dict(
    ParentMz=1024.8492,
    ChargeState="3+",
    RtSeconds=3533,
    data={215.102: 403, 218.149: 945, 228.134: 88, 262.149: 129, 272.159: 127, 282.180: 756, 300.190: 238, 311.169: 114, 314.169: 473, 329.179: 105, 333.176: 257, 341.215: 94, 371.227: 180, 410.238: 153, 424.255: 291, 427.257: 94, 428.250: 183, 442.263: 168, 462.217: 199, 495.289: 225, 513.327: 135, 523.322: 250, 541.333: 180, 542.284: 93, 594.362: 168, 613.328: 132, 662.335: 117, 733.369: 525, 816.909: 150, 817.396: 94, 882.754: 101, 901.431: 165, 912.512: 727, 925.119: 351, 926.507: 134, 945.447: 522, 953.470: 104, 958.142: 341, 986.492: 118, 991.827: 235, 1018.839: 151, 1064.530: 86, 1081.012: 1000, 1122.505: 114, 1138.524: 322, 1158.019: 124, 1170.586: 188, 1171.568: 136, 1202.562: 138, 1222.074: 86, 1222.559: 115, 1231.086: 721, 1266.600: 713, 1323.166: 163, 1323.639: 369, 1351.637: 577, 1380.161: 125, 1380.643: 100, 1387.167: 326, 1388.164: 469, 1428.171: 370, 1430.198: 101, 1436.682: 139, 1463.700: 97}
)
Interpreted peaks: 215.102 is DV internal, 218.149 is y2, 228.134 is VQ internal, 272.159 is TVA internal, 282.180 is b3-H2O, 300.190 is b3, 314.169 is DVV internal, 329.179 is TVAG internal, 333.176 is y3, 341.215 is VAGL internal, 371.227 is b4, 410.238 is b5-H2O, 428.250 is b5, 462.217 is y4, 523.322 is b6-H2O, 541.333 is b6, 594.362 is b7-H2O, 662.335 is y6, 733.369 is y7, 912.512 is b10, 925.119 is y27³⁺, 945.447 is y9, 958.142 is y28³⁺, 991.827 is y29³⁺, 1018.839 is precursor-H2O³⁺, 1064.530 is b21²⁺, 1081.012 is y20²⁺, 1138.524 is y21²⁺, 1170.586 is b23²⁺, 1202.562 is y22²⁺, 1222.074 is y23-H2O²⁺, 1222.559 is y23-NH3²⁺, 1231.086 is y23²⁺, 1266.600 is y24²⁺, 1351.637 is y26²⁺, 1387.167 is y27²⁺, 1463.700 is b29²⁺
Shortlist: {"VTVAGLAGKDP[+15.9949]VQCSRDVVICPDASLEDAK": 0.60, "other": 0.40}
Neutral mass: 3071.526 Da

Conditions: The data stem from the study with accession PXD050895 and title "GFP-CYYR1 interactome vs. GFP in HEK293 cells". The sample analysed here came from Homo sapiens. Protein digestion was performed with trypsin. The instrument was Q Exactive HF-X, and the fragmentation method was HCD.